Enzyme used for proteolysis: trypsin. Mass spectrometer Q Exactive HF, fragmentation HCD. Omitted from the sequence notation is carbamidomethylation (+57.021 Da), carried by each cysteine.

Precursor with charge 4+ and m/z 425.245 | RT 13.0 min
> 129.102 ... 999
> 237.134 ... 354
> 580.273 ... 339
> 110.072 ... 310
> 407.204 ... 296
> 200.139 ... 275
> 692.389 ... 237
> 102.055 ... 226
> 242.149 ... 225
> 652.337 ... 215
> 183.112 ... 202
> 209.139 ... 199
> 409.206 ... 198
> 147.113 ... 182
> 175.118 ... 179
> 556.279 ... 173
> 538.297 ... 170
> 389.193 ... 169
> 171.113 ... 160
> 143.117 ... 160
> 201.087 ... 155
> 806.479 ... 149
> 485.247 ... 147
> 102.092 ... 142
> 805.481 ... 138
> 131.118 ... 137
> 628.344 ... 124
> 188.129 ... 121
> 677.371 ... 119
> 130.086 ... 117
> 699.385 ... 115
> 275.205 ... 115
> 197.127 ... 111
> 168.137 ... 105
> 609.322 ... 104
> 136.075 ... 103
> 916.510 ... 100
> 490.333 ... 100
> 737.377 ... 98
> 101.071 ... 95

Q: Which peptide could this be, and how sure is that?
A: HVSTLNIQLSDSKKK
Chance of being right: 99%

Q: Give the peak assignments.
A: 101.071 (Imm-Q) | 110.072 (Imm-H) | 129.102 (y1-18) | 130.086 (y1-17) | 147.113 (y1) | 209.139 (a2) | 237.134 (b2) | 275.205 (y2) | 407.204 (b4-18) | 490.333 (y4) | 538.297 (b5) | 652.337 (b6) | 692.389 (y6) | 805.481 (y7) | 916.510 (y8-17)

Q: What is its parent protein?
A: Myosin-11 (Myh11, O08638), residues 1365 to 1379.

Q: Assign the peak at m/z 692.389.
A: Ion y6 is the peak at m/z 692.389: the last 6 residues (SDSKKK), charge 1+.

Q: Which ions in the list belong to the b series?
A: b2, b5 and b6.